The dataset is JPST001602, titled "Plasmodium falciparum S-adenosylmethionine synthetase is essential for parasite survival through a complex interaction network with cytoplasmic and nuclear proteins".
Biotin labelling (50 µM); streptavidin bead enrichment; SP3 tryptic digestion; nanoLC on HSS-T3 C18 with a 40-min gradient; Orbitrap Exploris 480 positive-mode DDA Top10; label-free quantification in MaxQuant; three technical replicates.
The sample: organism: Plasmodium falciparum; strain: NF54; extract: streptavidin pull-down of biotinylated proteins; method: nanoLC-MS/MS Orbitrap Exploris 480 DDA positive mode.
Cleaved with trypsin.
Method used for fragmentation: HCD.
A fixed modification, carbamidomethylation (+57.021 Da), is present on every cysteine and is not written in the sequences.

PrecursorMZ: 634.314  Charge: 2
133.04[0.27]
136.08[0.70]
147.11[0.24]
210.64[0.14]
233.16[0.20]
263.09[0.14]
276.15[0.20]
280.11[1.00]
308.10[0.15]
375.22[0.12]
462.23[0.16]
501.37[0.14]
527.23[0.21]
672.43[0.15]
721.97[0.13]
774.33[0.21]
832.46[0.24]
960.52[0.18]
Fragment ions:
147.11  y1 +K
276.15  y2 +E
375.22  y3 +V
672.43  y6 +ALL
832.46  y7 +C
960.52  y8 +Q
308.10  b2 +CF
133.04  a1
280.11  a2
Sequence: CFQCALLVEK
Conf.: secure, 99%
PTMs: only the fixed ones
Chemical formula: C55H90N14O16S2
Calculated mass: 1266.6101 Da
Explained intensity: 56%
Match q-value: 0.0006
Observed mass: 1266.613 Da